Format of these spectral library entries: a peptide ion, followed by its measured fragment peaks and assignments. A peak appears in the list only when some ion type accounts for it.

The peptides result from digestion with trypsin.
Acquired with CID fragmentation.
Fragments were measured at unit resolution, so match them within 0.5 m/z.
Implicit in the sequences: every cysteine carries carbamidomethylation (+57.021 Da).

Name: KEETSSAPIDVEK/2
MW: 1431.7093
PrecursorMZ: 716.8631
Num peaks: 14
375.16 17 y3
489.89 15 y4
556.88 46 b5-H2O
652.86 12 y12++
661.86 19 b6
699.99 100 y6
733.02 17 b7
771.16 13 y7
858.25 14 y8
945.19 18 y9
1046.29 12 y10
1058.25 20 b10
1175.30 16 y11
1304.29 21 y12
Est. probability: 0.99

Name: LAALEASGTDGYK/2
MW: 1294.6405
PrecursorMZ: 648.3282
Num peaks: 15
256.00 12 b3
341.09 25 a4
366.99 13 y3
482.16 17 y4
498.02 20 b5
569.07 31 b6
583.05 15 y5
639.00 100 precursor-H2O++
727.04 52 y7
728.07 25 y7 M+1
798.06 54 y8
799.09 28 y8 M+1
927.08 40 y9
928.11 17 y9 M+1
1111.20 12 y11
Est. probability: 0.99

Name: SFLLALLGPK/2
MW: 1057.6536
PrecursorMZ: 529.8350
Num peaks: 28
207.09 53 a2
235.01 55 b2
244.07 15 y2
301.06 100 y3
348.03 55 b3
412.89 23 y8++
414.09 28 y4
415.09 8 y4 M+1
433.06 8 a4
443.07 8 b4-H2O
461.13 40 b4
462.01 13 b4 M+1
509.27 6 y5-H2O
598.15 82 y6
599.13 30 y6 M+1
627.09 5 b6-H2O
645.12 20 b6
646.16 9 b6 M+1
711.21 78 y7
712.21 36 y7 M+1
740.19 12 b7-H2O
741.22 6 b7-H2O M+1
758.20 62 b7
759.17 28 b7 M+1
815.22 13 b8
816.18 8 b8 M+1
824.25 84 y8
825.27 46 y8 M+1
Est. probability: 0.99